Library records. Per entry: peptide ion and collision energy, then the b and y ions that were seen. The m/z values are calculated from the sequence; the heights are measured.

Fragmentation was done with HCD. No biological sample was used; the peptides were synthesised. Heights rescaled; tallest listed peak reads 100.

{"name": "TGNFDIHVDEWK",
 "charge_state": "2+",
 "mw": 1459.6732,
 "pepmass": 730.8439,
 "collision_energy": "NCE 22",
 "mz": [147.1128, 159.0764, 273.1194, 333.1921, 420.1878, 462.2347, 535.2147, 577.2617, 594.7878, 648.2988, 651.8093, 657.7911, 676.3301, 680.3200, 785.3577, 813.3890, 884.4261, 926.4730, 999.4531, 1041.5000, 1128.4956, 1188.5684, 1302.6113, 1314.5750],
 "I": [25, 4, 35, 99, 18, 32, 38, 43, 19, 24, 54, 3, 38, 25, 29, 100, 38, 46, 32, 50, 76, 25, 3, 24],
 "ann": ["y1", "b2", "b3", "y2", "b4", "y3", "b5", "y4", "y9 2+", "b6", "y10 2+", "b11 2+", "y5", "y11 2+", "b7", "y6", "b8", "y7", "b9", "y8", "b10", "y9", "y10", "b11"]}

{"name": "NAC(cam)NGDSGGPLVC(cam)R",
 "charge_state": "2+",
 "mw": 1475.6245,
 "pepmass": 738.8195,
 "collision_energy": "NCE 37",
 "mz": [175.1190, 186.0873, 335.1496, 346.1180, 434.2180, 547.3021, 644.3549, 701.3763, 758.3978, 845.4298, 960.4567, 1017.4782, 1131.5211, 1142.4895, 1291.5518],
 "I": [40, 28, 68, 23, 30, 6, 38, 29, 55, 100, 24, 54, 44, 6, 15],
 "ann": ["y1", "b2", "y2", "b3", "y3", "y4", "y5", "y6", "y7", "y8", "y9", "y10", "y11", "b12", "y12"]}

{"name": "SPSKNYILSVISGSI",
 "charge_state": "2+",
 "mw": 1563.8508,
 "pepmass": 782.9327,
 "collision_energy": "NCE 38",
 "mz": [132.1019, 185.0921, 219.1339, 272.1241, 276.1554, 363.1874, 395.7083, 400.2191, 452.2504, 476.2715, 495.7664, 514.2620, 677.3253, 790.4094, 903.4935, 990.5255, 1089.5939],
 "I": [53, 23, 100, 8, 17, 25, 16, 23, 12, 13, 21, 22, 52, 71, 35, 48, 51],
 "ann": ["y1", "b2", "y2", "b3", "y3", "y4", "b7 2+", "b4", "b8 2+", "y5", "b9 2+", "b5", "b6", "b7", "b8", "b9", "b10"]}

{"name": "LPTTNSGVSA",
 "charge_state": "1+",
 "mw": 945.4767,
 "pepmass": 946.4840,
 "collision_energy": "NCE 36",
 "mz": [177.0870, 211.1441, 312.1918, 413.2395, 420.2089, 527.2824, 614.3144, 671.3359, 770.4043, 833.4000, 857.4363],
 "I": [29, 100, 64, 24, 9, 37, 19, 22, 9, 10, 9],
 "ann": ["y2", "b2", "b3", "b4", "y5", "b5", "b6", "b7", "b8", "y9", "b9"]}

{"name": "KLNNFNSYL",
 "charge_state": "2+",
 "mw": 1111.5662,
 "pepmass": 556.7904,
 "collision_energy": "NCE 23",
 "mz": [132.1019, 295.1652, 366.1954, 382.1973, 409.7114, 470.2722, 617.3406, 731.3835, 818.4155, 981.4789],
 "I": [37, 30, 3, 6, 30, 5, 5, 17, 100, 67],
 "ann": ["y1", "y2", "b6 2+", "y3", "b7 2+", "b4", "b5", "b6", "b7", "b8"]}

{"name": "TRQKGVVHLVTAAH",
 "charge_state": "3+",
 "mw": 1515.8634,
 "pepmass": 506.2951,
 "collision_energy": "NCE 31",
 "mz": [156.0768, 227.1139, 258.1561, 298.1510, 335.7034, 374.7086, 385.2376, 399.1987, 424.2429, 453.7670, 498.2671, 510.3091, 559.8433, 610.3671, 611.3511, 645.8857, 670.3995, 681.4042, 748.4100, 769.4679],
 "I": [100, 6, 2, 3, 2, 23, 4, 9, 4, 40, 20, 32, 11, 4, 19, 12, 6, 29, 8, 11],
 "ann": ["y1", "y2", "b2", "y3", "b6 2+", "y7 2+", "b7 2+", "y4", "y8 2+", "b8 2+", "y5", "b9 2+", "b10 2+", "b11 2+", "y6", "b12 2+", "b6", "b13 2+", "y7", "b7"]}

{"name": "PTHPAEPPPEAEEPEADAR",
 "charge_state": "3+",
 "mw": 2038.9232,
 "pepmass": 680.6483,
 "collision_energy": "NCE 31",
 "mz": [175.1190, 181.0951, 199.1077, 246.1561, 317.1532, 329.6614, 336.1666, 361.1830, 365.6796, 414.2060, 432.2201, 433.2194, 462.7323, 504.2565, 527.2536, 561.2627, 562.7722, 607.2702, 627.2935, 633.2991, 655.7966, 658.3155, 691.8148, 704.3230, 730.3519, 787.3581, 827.4046, 916.4007, 987.4378, 1053.5000, 1116.4803, 1124.5371, 1213.5331, 1253.5797, 1310.5859, 1382.6223],
 "I": [3, 1, 3, 35, 2, 29, 9, 5, 36, 39, 11, 4, 9, 5, 14, 9, 14, 4, 11, 47, 15, 100, 5, 15, 17, 19, 8, 15, 13, 9, 7, 5, 15, 3, 1, 4],
 "ann": ["y1", "y3 2+", "b2", "y2", "b6 2+", "y6 2+", "b3", "y3", "b7 2+", "b8 2+", "y4", "b4", "b9 2+", "b5", "b10 2+", "y5", "b11 2+", "y11 2+", "b12 2+", "b6", "y12 2+", "y6", "b13 2+", "y13 2+", "b7", "y7", "b8", "y8", "y9", "b10", "y10", "b11", "y11", "b12", "y12", "b13"]}

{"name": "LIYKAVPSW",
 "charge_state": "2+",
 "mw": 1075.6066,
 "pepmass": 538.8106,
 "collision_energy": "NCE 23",
 "mz": [205.0972, 227.1754, 292.1292, 389.1819, 390.2387, 393.2496, 436.7657, 488.2504, 518.3337, 589.3708, 687.3824, 688.4392, 785.4920, 850.4457, 872.5240, 963.5298],
 "I": [33, 35, 12, 66, 2, 3, 1, 5, 2, 7, 5, 64, 7, 100, 35, 8],
 "ann": ["y1", "b2", "y2", "y3", "b3", "b7 2+", "b8 2+", "y4", "b4", "b5", "y6", "b6", "b7", "y7", "b8", "y8"]}

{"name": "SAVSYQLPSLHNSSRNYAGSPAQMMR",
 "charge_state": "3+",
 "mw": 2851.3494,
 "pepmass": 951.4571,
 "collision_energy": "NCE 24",
 "mz": [159.0764, 175.1190, 258.1448, 345.1768, 508.2402, 636.2988, 733.3484, 749.3828, 778.3588, 835.3803, 877.4019, 903.9098, 948.4390, 952.9661, 1003.9678, 1052.4941, 1109.0363, 1173.0656, 1254.5972, 1298.1132],
 "I": [8, 4, 9, 8, 2, 11, 4, 17, 4, 4, 4, 8, 4, 62, 2, 100, 30, 17, 9, 9],
 "ann": ["b2", "y1", "b3", "b4", "b5", "b6", "y6", "b7", "y14 2+", "y15 2+", "y8", "y16 2+", "y9", "b17 2+", "y18 2+", "y19 2+", "y20 2+", "y21 2+", "y22 2+", "y23 2+"]}

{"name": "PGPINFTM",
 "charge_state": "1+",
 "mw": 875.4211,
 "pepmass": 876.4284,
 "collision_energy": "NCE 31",
 "mz": [155.0815, 251.1060, 252.1343, 365.2183, 479.2613, 626.3297, 722.3542, 727.3774, 779.3756],
 "I": [37, 8, 33, 100, 40, 48, 29, 18, 6],
 "ann": ["b2", "y2", "b3", "b4", "b5", "b6", "y6", "b7", "y7"]}

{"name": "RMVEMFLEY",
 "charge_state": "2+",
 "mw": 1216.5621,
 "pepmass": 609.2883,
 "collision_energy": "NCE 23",
 "mz": [182.0812, 311.1237, 387.2173, 397.6880, 424.2078, 454.2301, 516.2599, 518.7513, 647.3004, 794.3688, 907.4528, 1036.4955],
 "I": [66, 16, 3, 11, 7, 26, 8, 10, 23, 75, 100, 92],
 "ann": ["y1", "y2", "b3", "b6 2+", "y3", "b7 2+", "b4", "b8 2+", "b5", "b6", "b7", "b8"]}

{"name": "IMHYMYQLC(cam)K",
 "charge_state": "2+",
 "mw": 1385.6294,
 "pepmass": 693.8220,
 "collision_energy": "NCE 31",
 "mz": [147.1128, 245.1318, 307.1435, 382.1907, 420.2275, 545.2541, 548.2861, 571.7597, 637.2800, 676.2946, 711.3494, 839.3578, 842.3899, 967.4164, 1005.4532, 1080.5005, 1142.5122, 1273.5526],
 "I": [19, 2, 71, 71, 27, 17, 14, 100, 15, 18, 25, 13, 54, 17, 69, 6, 23, 3],
 "ann": ["y1", "b2", "y2", "b3", "y3", "b4", "y4", "y8 2+", "y9 2+", "b5", "y5", "b6", "y6", "b7", "y7", "b8", "y8", "y9"]}

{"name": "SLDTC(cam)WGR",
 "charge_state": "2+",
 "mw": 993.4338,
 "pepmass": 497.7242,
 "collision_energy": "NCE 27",
 "mz": [175.1190, 201.1234, 232.1404, 316.1503, 340.1527, 397.6661, 417.1980, 418.2197, 454.2082, 578.2504, 679.2980, 794.3250],
 "I": [2, 29, 5, 9, 2, 1, 3, 10, 2, 16, 27, 100],
 "ann": ["y1", "b2", "y2", "b3", "y5 2+", "y6 2+", "b4", "y3", "y7 2+", "y4", "y5", "y6"]}

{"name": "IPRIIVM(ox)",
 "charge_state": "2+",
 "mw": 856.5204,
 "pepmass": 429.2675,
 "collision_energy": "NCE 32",
 "mz": [166.0532, 211.1441, 240.6683, 265.1216, 367.2452, 372.7255, 378.2057, 480.3293, 593.4133, 647.3909, 692.4818, 744.4437],
 "I": [100, 9, 2, 22, 14, 7, 2, 35, 52, 9, 33, 70],
 "ann": ["y1", "b2", "b4 2+", "y2", "b3", "y6 2+", "y3", "b4", "b5", "y5", "b6", "y6"]}